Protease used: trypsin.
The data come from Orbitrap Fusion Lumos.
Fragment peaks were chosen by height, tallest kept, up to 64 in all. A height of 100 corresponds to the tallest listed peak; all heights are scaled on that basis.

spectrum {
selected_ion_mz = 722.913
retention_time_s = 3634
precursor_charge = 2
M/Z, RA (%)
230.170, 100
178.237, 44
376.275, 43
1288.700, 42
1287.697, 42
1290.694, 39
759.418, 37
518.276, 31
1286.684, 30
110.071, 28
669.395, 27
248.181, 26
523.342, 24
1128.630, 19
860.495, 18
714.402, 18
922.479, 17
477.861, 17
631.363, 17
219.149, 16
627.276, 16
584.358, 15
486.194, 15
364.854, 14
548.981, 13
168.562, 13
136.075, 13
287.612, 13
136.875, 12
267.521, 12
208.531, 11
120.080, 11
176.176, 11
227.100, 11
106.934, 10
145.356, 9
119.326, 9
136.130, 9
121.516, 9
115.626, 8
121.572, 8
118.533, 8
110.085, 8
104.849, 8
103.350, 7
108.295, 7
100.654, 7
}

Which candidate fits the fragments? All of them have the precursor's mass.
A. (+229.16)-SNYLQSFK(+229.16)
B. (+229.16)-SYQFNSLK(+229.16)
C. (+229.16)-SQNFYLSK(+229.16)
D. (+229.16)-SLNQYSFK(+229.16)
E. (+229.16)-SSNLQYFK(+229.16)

Choose E, (+229.16)-SSNLQYFK(+229.16).

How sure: 99%
Fragment assignments: 230.170: intact tag | 376.275: y1+ | 759.418: b5+ | 518.276: b3+ | 523.342: y2+ | 1128.630: y7+ | 714.402: precursor-NH3++ | 922.479: b6+ | 631.363: b4+ | 136.075: immonium Y | 120.080: immonium F